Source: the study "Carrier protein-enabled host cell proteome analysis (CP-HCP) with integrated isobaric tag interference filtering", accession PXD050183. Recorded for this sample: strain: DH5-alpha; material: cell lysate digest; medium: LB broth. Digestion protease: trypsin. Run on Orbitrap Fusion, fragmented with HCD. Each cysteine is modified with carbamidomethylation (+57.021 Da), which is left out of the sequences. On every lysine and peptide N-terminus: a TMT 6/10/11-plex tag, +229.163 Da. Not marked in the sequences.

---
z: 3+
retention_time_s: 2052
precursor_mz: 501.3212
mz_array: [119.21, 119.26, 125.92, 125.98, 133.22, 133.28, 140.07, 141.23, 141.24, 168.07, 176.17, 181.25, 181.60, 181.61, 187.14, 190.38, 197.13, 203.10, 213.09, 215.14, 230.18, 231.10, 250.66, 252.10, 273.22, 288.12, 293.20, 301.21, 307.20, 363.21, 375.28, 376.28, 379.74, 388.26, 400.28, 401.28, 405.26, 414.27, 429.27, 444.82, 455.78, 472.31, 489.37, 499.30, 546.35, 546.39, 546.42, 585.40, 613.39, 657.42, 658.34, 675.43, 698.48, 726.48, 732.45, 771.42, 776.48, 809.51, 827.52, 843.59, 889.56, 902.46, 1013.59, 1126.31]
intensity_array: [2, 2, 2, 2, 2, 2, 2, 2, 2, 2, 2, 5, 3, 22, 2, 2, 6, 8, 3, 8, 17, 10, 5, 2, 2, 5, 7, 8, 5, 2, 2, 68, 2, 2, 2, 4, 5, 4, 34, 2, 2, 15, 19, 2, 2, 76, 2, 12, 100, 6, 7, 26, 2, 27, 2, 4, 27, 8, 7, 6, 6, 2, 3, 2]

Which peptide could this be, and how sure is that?
AQAIITEGLK
Chance of being right: 0.99
Also possible: none found

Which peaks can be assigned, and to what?
197.13 = IT-H2O internal, 203.10 = TE-CO internal, 213.09 = TE-H2O internal, 215.14 = IT internal, 231.10 = TE internal, 273.22 = a1, 301.21 = b1, 376.28 = y1, 379.74 = y5-H2O^2, 401.28 = a2, 429.27 = b2, 472.31 = a3, 489.37 = y2, 546.39 = y3, 585.40 = a4, 613.39 = b4, 657.42 = y4-H2O, 675.43 = y4, 698.48 = a5, 726.48 = b5, 776.48 = y5, 809.51 = b6-H2O, 827.52 = b6, 889.56 = y6, 1013.59 = b8

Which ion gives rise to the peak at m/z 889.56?
mz=889.56; ion=y6; description=the last 6 residues (ITEGLK), charge 1+